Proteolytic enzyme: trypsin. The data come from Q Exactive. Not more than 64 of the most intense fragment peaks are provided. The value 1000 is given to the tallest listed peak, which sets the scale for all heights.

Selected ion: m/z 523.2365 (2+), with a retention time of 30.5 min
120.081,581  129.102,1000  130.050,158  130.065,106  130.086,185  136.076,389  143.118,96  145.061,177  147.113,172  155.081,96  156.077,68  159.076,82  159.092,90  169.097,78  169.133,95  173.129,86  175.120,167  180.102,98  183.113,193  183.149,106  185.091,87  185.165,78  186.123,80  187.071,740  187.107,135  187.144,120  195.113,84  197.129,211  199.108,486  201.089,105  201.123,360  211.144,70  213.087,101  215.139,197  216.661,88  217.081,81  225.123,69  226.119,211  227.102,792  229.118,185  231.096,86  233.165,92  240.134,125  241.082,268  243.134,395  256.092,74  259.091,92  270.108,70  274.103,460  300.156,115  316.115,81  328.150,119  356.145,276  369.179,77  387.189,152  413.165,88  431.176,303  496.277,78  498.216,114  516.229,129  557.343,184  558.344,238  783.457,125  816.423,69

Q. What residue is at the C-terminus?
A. Glycine (G).

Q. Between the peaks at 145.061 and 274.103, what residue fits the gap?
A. A residue mass of 129.043, that of glutamate (E), matches the observed gap of 129.042.

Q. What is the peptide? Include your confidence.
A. SGELEVPEEG
Certainty: 99%

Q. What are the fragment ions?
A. y4 431.18; b2 +SG 145.06; b3 +E 274.10; b4 +L 387.19; b5 +E 516.23; y2-H2O 187.07; y3-H2O 316.12; y4-H2O 413.17; b3-H2O 256.09; b4-H2O 369.18; b5-H2O 498.22